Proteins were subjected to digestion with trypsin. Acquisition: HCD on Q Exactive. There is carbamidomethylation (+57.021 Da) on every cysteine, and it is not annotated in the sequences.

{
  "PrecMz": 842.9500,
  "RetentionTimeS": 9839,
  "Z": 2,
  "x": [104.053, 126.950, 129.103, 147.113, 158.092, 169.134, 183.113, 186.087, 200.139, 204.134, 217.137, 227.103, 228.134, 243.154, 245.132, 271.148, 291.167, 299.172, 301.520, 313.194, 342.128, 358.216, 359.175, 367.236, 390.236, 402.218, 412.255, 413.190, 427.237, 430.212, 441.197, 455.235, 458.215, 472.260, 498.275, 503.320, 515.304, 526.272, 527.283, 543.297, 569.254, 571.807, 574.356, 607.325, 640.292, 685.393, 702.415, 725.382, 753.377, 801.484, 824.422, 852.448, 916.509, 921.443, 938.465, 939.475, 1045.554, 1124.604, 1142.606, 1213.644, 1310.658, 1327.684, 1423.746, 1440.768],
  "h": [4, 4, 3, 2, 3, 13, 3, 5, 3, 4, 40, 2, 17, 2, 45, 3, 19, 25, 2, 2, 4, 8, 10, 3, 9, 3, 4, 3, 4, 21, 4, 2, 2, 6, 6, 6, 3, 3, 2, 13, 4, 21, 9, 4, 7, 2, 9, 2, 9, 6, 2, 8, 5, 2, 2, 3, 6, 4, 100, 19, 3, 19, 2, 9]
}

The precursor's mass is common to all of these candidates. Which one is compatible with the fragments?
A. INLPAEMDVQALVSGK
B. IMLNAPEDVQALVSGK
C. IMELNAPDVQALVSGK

B fits best. Tally of matched b and y ions: 10 for A, 20 for B and 11 for C.

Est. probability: 0.99
Fragment matches: 104.053: imm. M | 129.103: y1-H2O | 147.113: y1 | 158.092: internal NA-CO | 186.087: internal NA | 200.139: internal LN-CO | 204.134: y2 | 217.137: a2 | 227.103: internal PE | 228.134: internal LN | 245.132: b2 | 291.167: y3 | 299.172: internal LNA | 342.128: internal PED | 358.216: b3 | 359.175: internal MLN | 390.236: y4 | 412.255: internal VQAL | 430.212: internal MLNA | 441.197: internal PEDV | 455.235: b4-NH3 | 472.260: b4 | 503.320: y5 | 515.304: a5 | 526.272: b5-NH3 | 543.297: b5 | 569.254: internal PEDVQ | 571.807: y11 2+ | 574.356: y6 | 607.325: y12 2+ | 640.292: internal PEDVQA | 685.393: y7-NH3 | 702.415: y7 | 801.484: y8 | 916.509: y9 | 1045.554: y10 | 1124.604: y11-H2O | 1142.606: y11 | 1213.644: y12 | 1310.658: y13-NH3 | 1327.684: y13 | 1423.746: y14-NH3 | 1440.768: y14